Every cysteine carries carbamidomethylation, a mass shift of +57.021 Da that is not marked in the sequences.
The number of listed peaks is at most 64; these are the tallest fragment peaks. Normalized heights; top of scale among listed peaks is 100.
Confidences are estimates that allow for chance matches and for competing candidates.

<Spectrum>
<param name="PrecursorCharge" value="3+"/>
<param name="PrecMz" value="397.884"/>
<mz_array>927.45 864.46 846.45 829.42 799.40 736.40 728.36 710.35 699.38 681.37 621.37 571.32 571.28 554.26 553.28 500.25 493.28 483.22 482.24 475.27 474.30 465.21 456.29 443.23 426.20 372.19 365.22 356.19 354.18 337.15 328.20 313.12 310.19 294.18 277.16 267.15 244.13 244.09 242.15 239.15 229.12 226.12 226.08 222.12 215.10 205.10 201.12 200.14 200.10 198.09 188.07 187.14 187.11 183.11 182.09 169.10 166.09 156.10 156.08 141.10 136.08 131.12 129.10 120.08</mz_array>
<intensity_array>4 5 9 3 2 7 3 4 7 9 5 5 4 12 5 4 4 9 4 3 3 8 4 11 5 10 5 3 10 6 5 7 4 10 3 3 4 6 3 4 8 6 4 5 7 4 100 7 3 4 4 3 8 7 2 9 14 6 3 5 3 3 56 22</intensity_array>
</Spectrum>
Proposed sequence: VDIQDKQAKF (confidence 99%)
PTMs: none
Backbone bonds with an ion: 8 of 9
Protein match: Ufm1-specific protease (odr-8, Q94218)
Species: Caenorhabditis elegans
Order not fixed by the main ion series: V1-D2
Fragment annotation: 120.08 (immonium F), 166.09 (y1), 443.23 (int(DKQA)), 372.19 (int(QDK)), 294.18 (y2), 846.45 (y7-H2O), 187.11 (a2), 736.40 (y6), 183.11 (y3++), 215.10 (b2), 621.37 (y5), 328.20 (int(KQA)), 864.46 (y7), 365.22 (y3), 500.25 (int(QDKQ)), 493.28 (y4), 456.29 (int(KQAK)), 277.16 (y2-NH3), 475.27 (y4-H2O)

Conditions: Species of origin: Caenorhabditis elegans. Sample details: strain: syp-4::ha(ie29); gfp::cosa-1(meIs8); genotype: HA-tagged SYP-4, GFP-tagged COSA-1; material: meiotic nuclei from germline; time: young adult (48 hours after L1); medium: peptone-enriched nematode growth medium with E. coli OP50; treatment: bait: anti-HA antibody (SYP-4::HA); extract: anti-HA immunoprecipitation, in-gel digestion. The sample was digested using chymotrypsin.